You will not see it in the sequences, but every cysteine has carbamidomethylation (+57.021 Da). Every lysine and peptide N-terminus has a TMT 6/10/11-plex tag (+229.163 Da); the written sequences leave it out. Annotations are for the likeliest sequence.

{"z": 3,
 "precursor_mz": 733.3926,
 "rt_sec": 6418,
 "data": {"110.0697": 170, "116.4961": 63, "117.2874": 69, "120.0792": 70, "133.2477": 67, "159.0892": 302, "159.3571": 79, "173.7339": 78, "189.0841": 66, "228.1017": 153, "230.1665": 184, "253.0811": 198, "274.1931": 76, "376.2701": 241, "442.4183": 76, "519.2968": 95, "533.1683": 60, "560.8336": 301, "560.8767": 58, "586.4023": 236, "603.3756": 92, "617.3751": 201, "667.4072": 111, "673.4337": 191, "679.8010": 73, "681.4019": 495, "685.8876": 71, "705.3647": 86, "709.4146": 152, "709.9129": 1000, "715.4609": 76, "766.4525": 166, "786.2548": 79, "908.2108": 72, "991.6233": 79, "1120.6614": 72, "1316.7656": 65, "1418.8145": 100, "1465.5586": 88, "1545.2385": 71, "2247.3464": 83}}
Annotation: 120.0792 imm(F) | 159.0892 imm(W) | 189.0841 y2-64 | 230.1665 whole tag | 253.0811 y2 | 560.8336 b6^2 | 617.3751 b7^2 | 681.4019 b8^2 | 709.9129 b9^2 | 766.4525 b10^2 | 1120.6614 b6 | 1418.8145 b9
Sequence: LKDGFTLQGLWEVM[Oxidation]S [90%]
Modified residues: oxidation on M14; Chemical formula: C95[13C]8H162N20[15N]2O28S; Theoretical neutral mass: 2197.1859 Da; Precursor mass error: -13.6 ppm; Share of listed intensity explained: 52%; Organism: Mus musculus

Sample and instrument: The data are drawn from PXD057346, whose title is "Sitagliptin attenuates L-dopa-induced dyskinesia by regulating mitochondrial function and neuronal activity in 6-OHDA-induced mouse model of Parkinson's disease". Biological source: Mus musculus. The sample: run type: fraction series; material: striatum; mixed conditions: vehicle + L-dopa and sitagliptin + L-dopa; fraction: fraction 01. Proteolytic enzyme: trypsin. Tandem mass spectra were obtained on Orbitrap Exploris 240 by means of HCD fragmentation.